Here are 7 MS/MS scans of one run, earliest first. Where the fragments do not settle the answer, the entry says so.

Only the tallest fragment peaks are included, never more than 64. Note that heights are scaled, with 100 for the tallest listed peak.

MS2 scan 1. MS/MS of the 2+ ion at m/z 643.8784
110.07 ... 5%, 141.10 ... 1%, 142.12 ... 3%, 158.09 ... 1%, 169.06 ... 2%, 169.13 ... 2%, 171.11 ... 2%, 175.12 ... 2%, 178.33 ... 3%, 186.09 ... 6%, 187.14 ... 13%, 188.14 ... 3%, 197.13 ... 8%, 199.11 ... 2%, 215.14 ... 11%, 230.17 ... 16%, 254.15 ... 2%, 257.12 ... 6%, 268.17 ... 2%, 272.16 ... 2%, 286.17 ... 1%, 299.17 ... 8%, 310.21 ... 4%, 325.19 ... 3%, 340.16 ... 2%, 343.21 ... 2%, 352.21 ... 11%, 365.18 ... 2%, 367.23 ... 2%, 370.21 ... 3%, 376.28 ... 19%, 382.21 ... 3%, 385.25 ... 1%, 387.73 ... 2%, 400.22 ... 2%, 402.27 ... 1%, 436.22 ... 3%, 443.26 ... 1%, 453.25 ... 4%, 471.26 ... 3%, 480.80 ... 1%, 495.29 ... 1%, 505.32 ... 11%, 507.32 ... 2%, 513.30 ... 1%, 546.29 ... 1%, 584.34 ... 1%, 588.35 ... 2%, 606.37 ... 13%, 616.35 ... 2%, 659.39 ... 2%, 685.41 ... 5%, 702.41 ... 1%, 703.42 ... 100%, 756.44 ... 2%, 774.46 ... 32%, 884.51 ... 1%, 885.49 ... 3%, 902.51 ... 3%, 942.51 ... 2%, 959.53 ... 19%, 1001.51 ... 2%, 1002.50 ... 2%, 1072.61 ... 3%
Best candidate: ITIGQAPTEK[TMT6plex] (confident, 99%)
Chemical formula: C54[13C]4H100N13[15N]O18
Backbone bonds with an ion: 8 of 9
Source protein: C-1-tetrahydrofolate synthase, cytoplasmic (MTHFD1, P11586)
Species: Homo sapiens
Marked peaks: 703.42 [y4]; 774.46 [y5]; 959.53 [y7]; 376.28 [y1]; 230.17 [whole tag]; 606.37 [y3]; 187.14 [a2]; 215.14 [b2]; 505.32 [y2]; 299.17 [internal IGQ]; 197.13 [b2-18]; 186.09 [internal GQ]; 257.12 [internal GQA]; 685.41 [y4-18]; 310.21 [b3-18]; 885.49 [y6-17]; 902.51 [y6]; 370.21 [internal IGQA]; 1072.61 [y8]; 400.22 [internal TIGQ]; 942.51 [y7-17]; 272.16 [internal TIG]; 588.35 [y3-18]; 171.11 [internal IG]; 254.15 [internal TIG-18]; 199.11 [internal PT]; 756.44 [y5-18]; 367.23 [b4-18]; 387.73 [y5^2]; 584.34 [b6]; 158.09 [internal GQ-28]; 385.25 [b4]; 884.51 [y6-18]; 495.29 [b5-18]; 513.30 [b5]

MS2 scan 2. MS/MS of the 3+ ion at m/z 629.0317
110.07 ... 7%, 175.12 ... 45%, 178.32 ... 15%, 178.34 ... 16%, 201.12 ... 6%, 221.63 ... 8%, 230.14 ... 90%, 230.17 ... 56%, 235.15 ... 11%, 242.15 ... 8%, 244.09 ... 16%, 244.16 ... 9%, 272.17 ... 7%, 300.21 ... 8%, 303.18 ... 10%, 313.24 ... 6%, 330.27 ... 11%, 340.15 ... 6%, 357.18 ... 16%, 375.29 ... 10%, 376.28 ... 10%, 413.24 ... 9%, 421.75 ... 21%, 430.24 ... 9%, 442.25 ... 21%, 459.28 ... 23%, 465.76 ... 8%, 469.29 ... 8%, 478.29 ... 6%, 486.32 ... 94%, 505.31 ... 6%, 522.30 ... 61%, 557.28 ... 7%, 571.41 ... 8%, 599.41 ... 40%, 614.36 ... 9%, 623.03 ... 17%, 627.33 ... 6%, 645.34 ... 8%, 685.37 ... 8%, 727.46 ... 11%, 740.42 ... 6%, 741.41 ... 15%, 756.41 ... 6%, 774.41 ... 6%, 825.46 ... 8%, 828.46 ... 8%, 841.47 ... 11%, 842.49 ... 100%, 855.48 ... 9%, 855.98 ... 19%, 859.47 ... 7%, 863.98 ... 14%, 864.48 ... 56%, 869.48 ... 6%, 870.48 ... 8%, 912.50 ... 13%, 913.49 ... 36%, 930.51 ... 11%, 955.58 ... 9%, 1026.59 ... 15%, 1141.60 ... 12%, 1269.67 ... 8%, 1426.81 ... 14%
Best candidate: [TMT6plex]-KQLQDIATLADQRR (fairly confident, 85%) or K[TMT6plex]QLQDIATLADQRR (doubtful, 10%)
Chemical formula: C77[13C]4H142N25[15N]O25
Backbone bonds with an ion: 9 of 13
Source protein: Importin-7 (IPO7, O95373)
Species: Homo sapiens
Marked peaks (best match): 842.49 [b5]; 486.32 [b2]; 230.14 [y3^2]; 522.30 [y9^2]; 230.17 [whole tag]; 175.12 [y1]; 599.41 [b3]; 913.49 [y8-17]; 459.28 [y3]; 421.75 [b5^2]; 442.25 [y3-17]; 855.98 [b13^2]; 623.03 [prec-18^3]; 357.18 [internal LQD]; 244.09 [internal QD]; 741.41 [y6-17]; 1426.81 [b11]; 912.50 [y8-18]; 1141.60 [y10-17]; 930.51 [y8]; 330.27 [a1]; 727.46 [b4]; 235.15 [b2-17^2]; 413.24 [b5-17^2]; 955.58 [b6]; 430.24 [y7^2]; 469.29 [b2-17]; 571.41 [a3]; 825.46 [b5-17]; 300.21 [b3^2]; 221.63 [y3-17^2]; 645.34 [y5]; 465.76 [y8^2]; 242.15 [internal QL]; 557.28 [y4-17]; 859.47 [y7]; 627.33 [y5-18]; 478.29 [b6^2]; 740.42 [y6-18]

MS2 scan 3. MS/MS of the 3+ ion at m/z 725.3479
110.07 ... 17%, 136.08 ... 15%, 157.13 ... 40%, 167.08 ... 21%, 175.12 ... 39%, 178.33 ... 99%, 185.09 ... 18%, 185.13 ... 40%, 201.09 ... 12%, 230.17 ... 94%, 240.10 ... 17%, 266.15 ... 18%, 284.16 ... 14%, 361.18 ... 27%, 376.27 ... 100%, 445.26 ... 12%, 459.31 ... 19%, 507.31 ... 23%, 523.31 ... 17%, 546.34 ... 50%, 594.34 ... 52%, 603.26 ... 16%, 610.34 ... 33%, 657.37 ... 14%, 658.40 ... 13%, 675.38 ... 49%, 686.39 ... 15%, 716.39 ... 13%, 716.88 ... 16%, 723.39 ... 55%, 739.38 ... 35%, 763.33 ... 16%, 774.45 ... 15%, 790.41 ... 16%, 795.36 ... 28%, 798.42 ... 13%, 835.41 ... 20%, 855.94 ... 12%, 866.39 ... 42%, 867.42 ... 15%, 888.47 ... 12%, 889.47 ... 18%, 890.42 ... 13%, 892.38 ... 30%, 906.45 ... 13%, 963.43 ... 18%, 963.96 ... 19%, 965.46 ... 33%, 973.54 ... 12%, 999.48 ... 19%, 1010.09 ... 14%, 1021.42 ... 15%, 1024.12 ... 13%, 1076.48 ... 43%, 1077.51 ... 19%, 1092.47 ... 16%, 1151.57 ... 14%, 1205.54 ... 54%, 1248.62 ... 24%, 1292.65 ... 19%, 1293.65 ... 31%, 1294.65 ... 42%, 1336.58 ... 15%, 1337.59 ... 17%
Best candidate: LAEQAERYDEM[Oxidation]VESMK[TMT6plex] (tentative, 55%) or LAEQAERYDEMVESM[Oxidation]K[TMT6plex] (tentative, 45%)
Source protein: 14-3-3 protein epsilon (YWHAE, P62258)
Species: Homo sapiens
Marked peaks (best match): 376.27 [y1]; 230.17 [whole tag]; 723.39 [y4]; 1205.54 [b10]; 594.34 [y3]; 1076.48 [b9]; 185.13 [b2]; 157.13 [a2]; 507.31 [y2]; 603.26 [b10^2]; 136.08 [immonium Y]

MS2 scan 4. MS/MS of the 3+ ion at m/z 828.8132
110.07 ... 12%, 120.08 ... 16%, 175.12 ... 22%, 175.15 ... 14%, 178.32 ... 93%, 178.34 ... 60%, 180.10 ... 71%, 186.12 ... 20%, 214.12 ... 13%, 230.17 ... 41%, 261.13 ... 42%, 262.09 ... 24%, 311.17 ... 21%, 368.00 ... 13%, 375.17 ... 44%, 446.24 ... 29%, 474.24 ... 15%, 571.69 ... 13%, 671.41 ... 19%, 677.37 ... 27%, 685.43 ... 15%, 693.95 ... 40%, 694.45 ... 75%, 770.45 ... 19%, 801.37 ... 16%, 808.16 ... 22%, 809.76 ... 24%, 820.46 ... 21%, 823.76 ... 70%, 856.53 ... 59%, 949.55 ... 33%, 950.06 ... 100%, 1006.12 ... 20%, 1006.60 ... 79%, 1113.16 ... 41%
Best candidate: IM[Oxidation]NVIGEPIDERGPIK[TMT6plex]TK[TMT6plex] (fairly confident, 90%)
Chemical formula: C104[13C]8H192N26[15N]2O32S
Backbone bonds with an ion: 6 of 17
Source protein: ATP synthase F(1) complex subunit beta, mitochondrial (ATP5F1B, P06576)
Species: Homo sapiens
Marked peaks: 856.53 [y11^2]; 375.17 [b3]; 261.13 [b2]; 230.17 [whole tag]; 693.95 [y8^2]; 949.55 [y13^2]; 446.24 [a4]; 311.17 [b3-64]; 1006.12 [y14^2]; 474.24 [b4]; 685.43 [y8-17^2]

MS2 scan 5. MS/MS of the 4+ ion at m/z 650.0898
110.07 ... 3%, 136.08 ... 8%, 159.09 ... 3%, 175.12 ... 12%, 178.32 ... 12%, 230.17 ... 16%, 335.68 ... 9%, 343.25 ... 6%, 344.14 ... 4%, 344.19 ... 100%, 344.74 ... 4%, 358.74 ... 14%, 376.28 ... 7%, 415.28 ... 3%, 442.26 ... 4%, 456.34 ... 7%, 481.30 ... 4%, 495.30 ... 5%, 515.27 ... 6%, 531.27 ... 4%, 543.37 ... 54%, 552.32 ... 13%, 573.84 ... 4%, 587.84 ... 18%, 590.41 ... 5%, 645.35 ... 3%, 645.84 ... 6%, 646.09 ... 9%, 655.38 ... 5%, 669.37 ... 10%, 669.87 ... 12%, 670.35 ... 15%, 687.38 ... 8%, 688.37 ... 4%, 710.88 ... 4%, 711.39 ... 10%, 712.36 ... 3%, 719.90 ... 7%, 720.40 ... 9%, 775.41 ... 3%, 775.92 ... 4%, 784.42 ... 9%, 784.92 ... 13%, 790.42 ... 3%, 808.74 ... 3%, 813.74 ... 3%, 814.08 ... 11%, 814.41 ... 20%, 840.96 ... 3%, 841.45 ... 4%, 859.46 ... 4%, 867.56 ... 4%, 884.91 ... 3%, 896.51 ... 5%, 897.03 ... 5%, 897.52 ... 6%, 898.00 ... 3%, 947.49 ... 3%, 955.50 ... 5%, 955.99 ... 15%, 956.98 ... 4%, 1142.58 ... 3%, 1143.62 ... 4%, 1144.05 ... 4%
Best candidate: [TMT6plex]-K[TMT6plex]EIC[Carbamidomethyl]NAYTELNDPMRQR via the M+1 peak (confident, 99%)
Chemical formula: C104[13C]8H184N30[15N]2O34S2
Backbone bonds with an ion: 11 of 16
Source protein: Lysine--tRNA ligase (KARS1, Q15046)
Species: Homo sapiens
Marked peaks: 344.19 [y5^2]; 587.84 [b6^2]; 230.17 [whole tag]; 955.99 [b12^2+i]; 670.35 [y5-17]; 358.74 [b2^2]; 552.32 [b5^2]; 784.92 [b9^2+i]; 669.87 [b7^2+i]; 175.12 [y1]; 711.39 [b8-17^2]; 669.37 [b7^2]; 720.40 [b8^2+i]; 784.42 [b9^2]; 335.68 [y5-17^2]; 687.38 [y5]; 136.08 [immonium Y]; 719.90 [b8^2]; 515.27 [y8^2]; 955.50 [b12^2]; 495.30 [b4^2]; 710.88 [b8-18^2]; 442.26 [y3-17]; 840.96 [b10^2]; 775.41 [b9-18^2]; 415.28 [b3^2]

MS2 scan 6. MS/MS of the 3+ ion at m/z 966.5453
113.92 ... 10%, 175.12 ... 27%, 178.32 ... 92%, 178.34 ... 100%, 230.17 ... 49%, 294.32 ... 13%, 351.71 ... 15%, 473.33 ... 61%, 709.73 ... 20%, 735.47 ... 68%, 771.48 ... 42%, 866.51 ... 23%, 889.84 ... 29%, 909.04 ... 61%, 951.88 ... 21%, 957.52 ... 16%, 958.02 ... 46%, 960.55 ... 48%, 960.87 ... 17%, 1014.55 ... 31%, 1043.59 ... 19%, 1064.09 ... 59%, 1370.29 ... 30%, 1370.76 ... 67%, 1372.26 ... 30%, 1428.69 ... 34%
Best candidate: TENAQK[TMT6plex]AGHFDK[TMT6plex]EIVPVLVSTR (fairly confident, 90%)
Chemical formula: C123[13C]8H215N33[15N]2O38
Backbone bonds with an ion: 6 of 21
Source protein: Acetyl-CoA acetyltransferase, cytosolic (ACAT2, Q9BWD1)
Species: Homo sapiens
Marked peaks: 735.47 [y11^2]; 1064.09 [b15^2]; 230.17 [whole tag]; 960.55 [prec-18^3]; 958.02 [b13^2]; 771.48 [y7]; 1428.69 [b11]; 1014.55 [b14^2]; 175.12 [y1]; 866.51 [y13^2]; 960.87 [prec-17^3]

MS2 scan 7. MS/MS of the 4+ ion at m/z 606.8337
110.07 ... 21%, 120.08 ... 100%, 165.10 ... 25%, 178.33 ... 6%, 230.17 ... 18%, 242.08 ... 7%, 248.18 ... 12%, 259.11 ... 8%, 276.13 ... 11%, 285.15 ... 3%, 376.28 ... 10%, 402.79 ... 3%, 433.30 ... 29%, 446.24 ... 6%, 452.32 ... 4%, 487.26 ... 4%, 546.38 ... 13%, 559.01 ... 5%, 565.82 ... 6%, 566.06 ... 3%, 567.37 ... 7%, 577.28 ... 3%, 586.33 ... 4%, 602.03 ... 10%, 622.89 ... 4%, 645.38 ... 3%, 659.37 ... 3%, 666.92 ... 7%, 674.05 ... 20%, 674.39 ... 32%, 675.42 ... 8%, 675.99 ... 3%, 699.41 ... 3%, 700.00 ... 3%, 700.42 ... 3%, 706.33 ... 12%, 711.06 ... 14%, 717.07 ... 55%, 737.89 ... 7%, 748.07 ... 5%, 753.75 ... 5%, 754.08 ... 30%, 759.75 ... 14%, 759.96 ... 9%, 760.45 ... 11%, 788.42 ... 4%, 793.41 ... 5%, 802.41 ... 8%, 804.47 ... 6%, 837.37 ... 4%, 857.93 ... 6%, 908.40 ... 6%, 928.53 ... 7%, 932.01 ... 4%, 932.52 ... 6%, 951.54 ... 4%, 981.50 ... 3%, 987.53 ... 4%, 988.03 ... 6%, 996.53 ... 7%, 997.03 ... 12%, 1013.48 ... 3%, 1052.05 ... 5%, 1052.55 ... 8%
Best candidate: FQESEERPK[TMT6plex]LFEELGK[TMT6plex] (confident, 99%)
Chemical formula: C104[13C]8H176N24[15N]2O33
Backbone bonds with an ion: 12 of 15
Source protein: Heat shock 70 kDa protein 4 (HSPA4, P34932)
Species: Homo sapiens
Marked peaks: 120.08 [immonium F]; 717.07 [y14^3]; 674.39 [y13^3+i]; 433.30 [y2]; 674.05 [y13^3]; 230.17 [whole tag]; 759.75 [y15^3]; 546.38 [y3]; 276.13 [b2]; 602.03 [y11^3]; 376.28 [y1]; 759.96 [y9^2]; 675.42 [y4]; 259.11 [b2-17]; 802.41 [b11-17^2]; 804.47 [y5]; 559.01 [y10^3]; 951.54 [y6]

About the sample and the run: Sampled organism(s): Homo sapiens. For digestion, trypsin was used. Mass spectrometer: Orbitrap Fusion Lumos. Fragmentation method: HCD.